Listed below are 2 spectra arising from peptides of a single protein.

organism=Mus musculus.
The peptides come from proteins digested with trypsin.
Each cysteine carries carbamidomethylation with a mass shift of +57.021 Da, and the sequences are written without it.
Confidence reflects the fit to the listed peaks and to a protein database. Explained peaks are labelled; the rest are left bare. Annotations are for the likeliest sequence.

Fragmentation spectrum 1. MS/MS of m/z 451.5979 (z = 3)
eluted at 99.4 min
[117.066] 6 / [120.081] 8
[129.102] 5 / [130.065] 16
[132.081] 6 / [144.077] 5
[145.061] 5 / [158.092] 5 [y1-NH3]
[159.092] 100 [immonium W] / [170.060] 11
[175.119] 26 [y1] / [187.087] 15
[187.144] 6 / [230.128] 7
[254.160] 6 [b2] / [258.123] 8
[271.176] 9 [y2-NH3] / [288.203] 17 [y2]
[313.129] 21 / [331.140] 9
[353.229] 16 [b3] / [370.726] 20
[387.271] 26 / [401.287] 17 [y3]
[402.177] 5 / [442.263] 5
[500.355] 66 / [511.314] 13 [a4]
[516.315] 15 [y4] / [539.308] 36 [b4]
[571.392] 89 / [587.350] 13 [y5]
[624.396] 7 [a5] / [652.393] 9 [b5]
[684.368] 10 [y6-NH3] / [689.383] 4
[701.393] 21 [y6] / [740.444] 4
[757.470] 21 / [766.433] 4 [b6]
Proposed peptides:
#1 RPVWINADILR, 0.99
Likely co-fragmented peptide: GSWALVLR (2+), giving b2 (145.06); b3 (331.14); y3 (387.27); b4 (402.18); y4 (500.36); y5 (571.39); y6 (757.47)

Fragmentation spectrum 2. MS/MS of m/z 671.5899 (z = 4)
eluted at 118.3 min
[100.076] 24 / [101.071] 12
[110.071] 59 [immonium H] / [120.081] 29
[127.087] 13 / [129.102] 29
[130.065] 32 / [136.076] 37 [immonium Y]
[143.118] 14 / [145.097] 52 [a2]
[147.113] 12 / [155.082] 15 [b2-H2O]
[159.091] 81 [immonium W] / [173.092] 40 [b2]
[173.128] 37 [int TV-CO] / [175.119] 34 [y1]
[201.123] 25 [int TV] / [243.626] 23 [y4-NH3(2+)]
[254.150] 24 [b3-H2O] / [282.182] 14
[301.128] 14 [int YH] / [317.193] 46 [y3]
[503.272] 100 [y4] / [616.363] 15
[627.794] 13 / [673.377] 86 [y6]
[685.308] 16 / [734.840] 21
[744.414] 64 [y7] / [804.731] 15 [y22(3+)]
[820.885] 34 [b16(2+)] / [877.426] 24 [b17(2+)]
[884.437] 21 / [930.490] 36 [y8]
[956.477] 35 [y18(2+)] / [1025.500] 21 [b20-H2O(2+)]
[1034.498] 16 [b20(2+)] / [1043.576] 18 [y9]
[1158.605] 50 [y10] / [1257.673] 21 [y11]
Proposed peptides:
#1 ATVTVYHSTAGNSHVDLWAGLWAAR, 0.99

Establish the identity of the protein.
Protein FAM151A (Fam151a, Q8QZW3).

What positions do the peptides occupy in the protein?
RPVWINADILR (172-182), ATVTVYHSTAGNSHVDLWAGLWAAR (539-563).

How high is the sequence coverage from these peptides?
6%, that is 36 of 608 residues.